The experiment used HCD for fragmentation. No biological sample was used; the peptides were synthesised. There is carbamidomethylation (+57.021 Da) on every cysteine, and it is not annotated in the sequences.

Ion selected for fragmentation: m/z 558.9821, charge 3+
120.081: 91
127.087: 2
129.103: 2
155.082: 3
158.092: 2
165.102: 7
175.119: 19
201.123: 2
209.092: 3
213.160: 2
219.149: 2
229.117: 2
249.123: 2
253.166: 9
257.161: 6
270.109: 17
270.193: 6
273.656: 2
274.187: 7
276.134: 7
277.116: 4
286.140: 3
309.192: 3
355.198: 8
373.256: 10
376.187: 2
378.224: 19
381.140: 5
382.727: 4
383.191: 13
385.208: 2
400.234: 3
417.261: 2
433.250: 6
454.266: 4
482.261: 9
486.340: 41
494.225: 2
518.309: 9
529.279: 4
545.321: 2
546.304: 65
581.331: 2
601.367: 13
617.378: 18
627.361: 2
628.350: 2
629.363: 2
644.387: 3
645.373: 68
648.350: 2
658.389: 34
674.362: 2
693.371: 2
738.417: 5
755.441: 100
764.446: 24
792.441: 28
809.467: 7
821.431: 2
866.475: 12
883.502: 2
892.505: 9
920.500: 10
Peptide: LRFEVFQPGDLVVR
Confidence: firm
Molecular formula: C78H123N21O20; Precursor error: -0.5 ppm; Explained intensity: 92%
What each peak is: 120.081 = immonium F, 127.087 = b2-NH3^2+, 155.082 = internal PG, 158.092 = y1-NH3, 175.119 = y1, 201.123 = internal EV-CO, 213.160 = internal LV, 229.117 = internal EV, 249.123 = internal FE-CO, 253.166 = b2-NH3, 257.161 = y2-NH3, 270.109 = internal PGD, 270.193 = b2, 273.656 = b4^2+, 274.187 = y2, 276.134 = internal FQ, 277.116 = internal FE, 286.140 = internal GDL, 373.256 = y3, 376.187 = internal FEV, 378.224 = y7^2+, 383.191 = internal PGDL, 385.208 = internal GDLV, 400.234 = b3-NH3, 417.261 = b3, 433.250 = y8-H2O^2+, 482.261 = internal PGDLV, 486.340 = y4, 518.309 = a4, 529.279 = b4-NH3, 546.304 = b4, 581.331 = internal PGDLVV, 601.367 = y5, 617.378 = a5, 627.361 = b5-H2O, 628.350 = b5-NH3, 645.373 = b5, 658.389 = y6, 738.417 = y7-NH3, 755.441 = y7, 764.446 = a6, 792.441 = b6, 866.475 = y8-NH3, 883.502 = y8, 892.505 = a7, 920.500 = b7